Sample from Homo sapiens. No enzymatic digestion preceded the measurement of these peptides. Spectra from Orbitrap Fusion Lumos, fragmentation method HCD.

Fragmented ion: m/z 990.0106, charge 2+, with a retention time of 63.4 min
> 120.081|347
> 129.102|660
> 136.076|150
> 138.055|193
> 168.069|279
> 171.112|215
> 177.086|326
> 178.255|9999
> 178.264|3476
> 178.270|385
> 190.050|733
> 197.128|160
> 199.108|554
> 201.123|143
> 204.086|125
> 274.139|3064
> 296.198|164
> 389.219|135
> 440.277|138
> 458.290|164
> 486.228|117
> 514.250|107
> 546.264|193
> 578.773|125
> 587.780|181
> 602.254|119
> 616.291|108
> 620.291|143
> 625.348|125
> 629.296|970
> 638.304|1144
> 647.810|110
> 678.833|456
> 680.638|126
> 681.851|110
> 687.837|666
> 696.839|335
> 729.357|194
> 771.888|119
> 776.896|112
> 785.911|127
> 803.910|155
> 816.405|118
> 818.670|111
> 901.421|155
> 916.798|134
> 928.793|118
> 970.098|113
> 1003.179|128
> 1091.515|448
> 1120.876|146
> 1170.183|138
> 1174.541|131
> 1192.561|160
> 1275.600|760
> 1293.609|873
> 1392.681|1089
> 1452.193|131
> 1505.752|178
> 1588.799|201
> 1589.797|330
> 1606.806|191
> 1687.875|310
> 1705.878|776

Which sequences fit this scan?
KPYPNNFETTTVITVPTG
Conf.: 0.99
Alternative assignments: none found

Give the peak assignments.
{"y2": 177.086, "y3": 274.139, "b3": 389.219, "b9": 1091.515, "b9(2+)": 546.264, "b10": 1192.561, "b11": 1293.609, "b12": 1392.681, "b12(2+)": 696.839, "b13": 1505.752, "b14": 1606.806, "b14(2+)": 803.910, "b15": 1705.878, "b10-18": 1174.541, "b10-18(2+)": 587.780, "b11-18": 1275.600, "b11-18(2+)": 638.304, "b12-18(2+)": 687.837, "b14-18": 1588.799, "b14-17": 1589.797, "b15-18": 1687.875, "internal PNNFE": 602.254, "imm. F": 120.081, "imm. Y": 136.076}

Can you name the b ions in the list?
b3, b9, b10, b11, b12, b13, b14 and b15.